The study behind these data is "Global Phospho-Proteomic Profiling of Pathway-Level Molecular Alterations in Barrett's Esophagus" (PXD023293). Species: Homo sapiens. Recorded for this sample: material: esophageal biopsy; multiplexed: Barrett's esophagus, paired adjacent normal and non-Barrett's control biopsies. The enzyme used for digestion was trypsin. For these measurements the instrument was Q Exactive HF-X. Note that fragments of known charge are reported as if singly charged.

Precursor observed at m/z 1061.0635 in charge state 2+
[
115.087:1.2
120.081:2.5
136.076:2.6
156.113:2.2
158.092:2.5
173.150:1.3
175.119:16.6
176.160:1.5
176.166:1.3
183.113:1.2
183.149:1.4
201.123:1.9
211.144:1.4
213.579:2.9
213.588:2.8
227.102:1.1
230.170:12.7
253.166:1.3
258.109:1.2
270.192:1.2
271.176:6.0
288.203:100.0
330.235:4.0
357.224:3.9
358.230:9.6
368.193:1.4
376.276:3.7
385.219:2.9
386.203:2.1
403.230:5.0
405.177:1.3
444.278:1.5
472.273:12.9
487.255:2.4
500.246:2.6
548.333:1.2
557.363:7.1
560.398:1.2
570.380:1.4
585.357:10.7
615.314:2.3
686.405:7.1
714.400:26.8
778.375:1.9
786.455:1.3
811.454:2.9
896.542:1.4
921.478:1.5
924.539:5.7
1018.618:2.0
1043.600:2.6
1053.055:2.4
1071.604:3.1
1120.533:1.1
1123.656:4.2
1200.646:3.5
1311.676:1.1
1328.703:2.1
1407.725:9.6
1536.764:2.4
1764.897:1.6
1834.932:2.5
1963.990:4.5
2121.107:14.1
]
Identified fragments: imm. F (120.08); imm. Y (136.08); y1-NH3 (158.09); y1 (175.12); internal-PL-CO (183.15); internal-PL (211.14); internal-EP (227.10); cleaved tag (230.17); internal-EQ (258.11); y2-H2O (270.19); y2-NH3 (271.18); y2 (288.20); a1 (330.24); b1 (358.23); y3-H2O (385.22); y3-NH3 (386.20); y3 (403.23); internal-FEQ (405.18); a2 (444.28); b2 (472.27); internal-EPLF (487.26); y4-NH3 (500.25); a3 (557.36); b3 (585.36); internal-PLFEQ (615.31); a4 (686.41); b4 (714.40); internal-PLFEQY (778.38); b5 (811.45); a6 (896.54); y7 (921.48); b6 (924.54); b7 (1071.60); b8 (1200.65); b9-NH3 (1311.68); b9 (1328.70); y11 (1407.73); y12 (1536.76); p (2121.11)
Best match: (tmt)-QNLEPLFEQYINN(deam)LR [0.99]
Mods: a TMT 6/10/11-plex tag on the N-terminus and deamidation on N13
Calculated mass: 2120.1105 Da
Precursor error: +0.9 ppm
Intensity explained: 85%
Bond coverage: 12 of 14
Neutral mass: 2120.112 Da